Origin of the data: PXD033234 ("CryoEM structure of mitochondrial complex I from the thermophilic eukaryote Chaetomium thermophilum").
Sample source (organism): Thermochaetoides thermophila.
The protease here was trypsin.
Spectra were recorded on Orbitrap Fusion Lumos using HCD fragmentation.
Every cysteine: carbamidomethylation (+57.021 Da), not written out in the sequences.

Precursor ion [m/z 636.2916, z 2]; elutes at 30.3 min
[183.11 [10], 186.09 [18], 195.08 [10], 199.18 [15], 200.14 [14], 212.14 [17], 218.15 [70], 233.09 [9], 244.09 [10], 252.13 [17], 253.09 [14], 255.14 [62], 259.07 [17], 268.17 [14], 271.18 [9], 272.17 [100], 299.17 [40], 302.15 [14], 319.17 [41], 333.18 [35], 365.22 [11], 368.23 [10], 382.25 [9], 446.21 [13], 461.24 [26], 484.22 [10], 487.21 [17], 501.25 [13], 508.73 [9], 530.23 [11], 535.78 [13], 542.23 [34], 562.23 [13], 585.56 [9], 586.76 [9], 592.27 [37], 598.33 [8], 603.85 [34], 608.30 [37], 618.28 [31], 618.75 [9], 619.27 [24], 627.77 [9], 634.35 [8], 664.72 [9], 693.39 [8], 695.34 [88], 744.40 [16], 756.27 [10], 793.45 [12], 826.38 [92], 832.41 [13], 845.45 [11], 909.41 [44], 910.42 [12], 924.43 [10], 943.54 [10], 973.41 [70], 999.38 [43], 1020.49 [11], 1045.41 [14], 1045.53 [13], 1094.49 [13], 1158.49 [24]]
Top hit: LGQM[+15.9949]MSFQDAK (confidence 99%)
Modifications: oxidation on M4 | Elemental formula: C53H86N14O18S2 | Protein: ABC1 atypical kinase-like domain-containing protein (CTHT_0067700, G0SGV4) | Location: 454-464 | Residues whose order the peaks leave open: G2-Q3, A10-K11
Fragment assignments: 200.14: y2-H2O; 218.15: y2; 271.18: a3; 299.17: b3; 333.18: y3; 446.21: b4; 461.24: y4; 487.21: y8 2+; 542.23: y9-H2O 2+; 608.30: y5; 627.77: p-NH3 2+; 695.34: y6; 826.38: y7; 909.41: y8-CH4SO; 973.41: y8; 1094.49: y10-CH4SO; 1158.49: y10